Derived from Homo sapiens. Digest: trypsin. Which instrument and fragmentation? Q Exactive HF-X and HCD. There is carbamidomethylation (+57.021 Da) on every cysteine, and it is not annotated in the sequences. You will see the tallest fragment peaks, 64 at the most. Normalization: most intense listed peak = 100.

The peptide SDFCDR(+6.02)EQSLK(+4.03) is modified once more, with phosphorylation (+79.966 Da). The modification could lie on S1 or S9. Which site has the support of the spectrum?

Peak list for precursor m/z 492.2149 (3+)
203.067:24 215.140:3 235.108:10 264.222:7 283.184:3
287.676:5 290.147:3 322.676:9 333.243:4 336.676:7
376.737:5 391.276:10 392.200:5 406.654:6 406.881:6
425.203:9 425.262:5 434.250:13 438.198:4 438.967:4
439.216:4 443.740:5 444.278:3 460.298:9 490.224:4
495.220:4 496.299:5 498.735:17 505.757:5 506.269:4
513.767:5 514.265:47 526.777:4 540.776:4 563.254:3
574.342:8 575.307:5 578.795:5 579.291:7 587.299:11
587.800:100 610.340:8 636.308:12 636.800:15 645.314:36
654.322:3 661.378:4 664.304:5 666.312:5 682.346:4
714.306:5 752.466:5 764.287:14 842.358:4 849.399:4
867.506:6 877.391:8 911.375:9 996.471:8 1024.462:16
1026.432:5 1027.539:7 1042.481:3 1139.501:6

The site is S9: SDFCDR(+6.02)EQS(+79.97)LK(+4.03). Take b2+ at 203.067, y8++ at 563.254 and y9++ at 636.800: this evidence fits S9 and not S1.

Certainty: 99%
Peaks accounted for:
587.800  y9-H3PO4++
514.265  y8-H3PO4++
645.314  y10-H3PO4++
203.067  b2+
636.800  y9++
434.250  y7-H3PO4++
264.222  y2+
1027.539  y8-H3PO4+
867.506  y7-H3PO4+
752.466  y6-H3PO4+
376.737  y6-H3PO4++
333.243  y3-H3PO4+
563.254  y8++